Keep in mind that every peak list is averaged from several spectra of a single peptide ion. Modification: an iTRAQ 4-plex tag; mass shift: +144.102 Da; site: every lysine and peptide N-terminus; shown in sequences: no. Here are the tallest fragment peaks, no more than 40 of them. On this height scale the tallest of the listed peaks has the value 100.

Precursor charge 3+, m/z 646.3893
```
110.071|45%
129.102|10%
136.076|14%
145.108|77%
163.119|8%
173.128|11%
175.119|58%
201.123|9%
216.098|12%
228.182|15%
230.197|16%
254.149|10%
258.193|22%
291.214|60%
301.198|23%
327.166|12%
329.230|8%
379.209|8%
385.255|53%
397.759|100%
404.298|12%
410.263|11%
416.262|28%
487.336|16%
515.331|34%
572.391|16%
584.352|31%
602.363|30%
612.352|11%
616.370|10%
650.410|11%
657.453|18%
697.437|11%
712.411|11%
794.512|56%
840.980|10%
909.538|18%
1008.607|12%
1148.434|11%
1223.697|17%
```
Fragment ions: y1 = 175.119, y3 = 385.255, y4 = 657.453, y4++ = 329.230, y5 = 794.512, y5++ = 397.759, b1 = 258.193, b3 = 416.262, b4 = 515.331, b5 = 602.363, b5-H2O = 584.352, b6-H2O = 697.437, a1 = 230.197, a4 = 487.336, internal SI-CO = 173.128, internal SI = 201.123, internal SQ = 216.098, internal HK = 410.263, immonium H = 110.071, tag ion = 145.108
Sequences that fit:
* LTGVSISQVNHKPLR | very high
Modified residues: only the fixed ones
Elemental formula: C80[13C]6H149N25[15N]2O23
Intensity explained: 68%
Backbone bonds with an ion: 8 of 14
Stretches of unproven order: T2-G3, I6-N10, P13-L14

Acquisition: Source organism: Plasmodium falciparum. Fragmented using HCD.